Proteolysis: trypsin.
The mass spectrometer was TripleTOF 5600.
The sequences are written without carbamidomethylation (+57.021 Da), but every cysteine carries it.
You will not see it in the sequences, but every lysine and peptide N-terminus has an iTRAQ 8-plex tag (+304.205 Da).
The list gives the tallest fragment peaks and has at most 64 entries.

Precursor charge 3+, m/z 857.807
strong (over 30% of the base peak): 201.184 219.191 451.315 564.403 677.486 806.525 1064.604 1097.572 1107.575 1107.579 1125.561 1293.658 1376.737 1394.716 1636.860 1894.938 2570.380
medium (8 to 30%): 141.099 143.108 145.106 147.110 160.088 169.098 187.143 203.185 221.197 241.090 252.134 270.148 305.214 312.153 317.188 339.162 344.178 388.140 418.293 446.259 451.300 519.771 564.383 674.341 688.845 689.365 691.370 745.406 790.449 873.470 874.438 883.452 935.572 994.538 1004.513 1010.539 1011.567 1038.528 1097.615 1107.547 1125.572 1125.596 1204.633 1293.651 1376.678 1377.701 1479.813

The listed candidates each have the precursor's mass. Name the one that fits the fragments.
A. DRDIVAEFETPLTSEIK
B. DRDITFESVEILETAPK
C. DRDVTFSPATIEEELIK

C, which is DRDVTFSPATIEEELIK. The b and y ions that match come to 4 for A, 2 for B and 16 for C.

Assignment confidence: secure, 99%
Identified fragments:
y1+	451.315
y2+	564.403
y3+	677.486
y4+	806.525
y5+	935.572
y6+	1064.604
b3+	691.370
b4+	790.449
b6++	519.771
b7+	1125.596
b9+	1293.658
b10+	1394.716
b12+	1636.860
b13++	883.452
b14+	1894.938
b15++	1004.513
b3-NH3+	674.341
b5-H2O+	873.470
b7-H2O+	1107.575
b8-H2O+	1204.633
b10-H2O+	1376.737
b10-NH3+	1377.701
b10-NH3++	689.365
b11-H2O++	745.406
b13-H2O++	874.438
PA internal	169.098
cleaved tag	305.214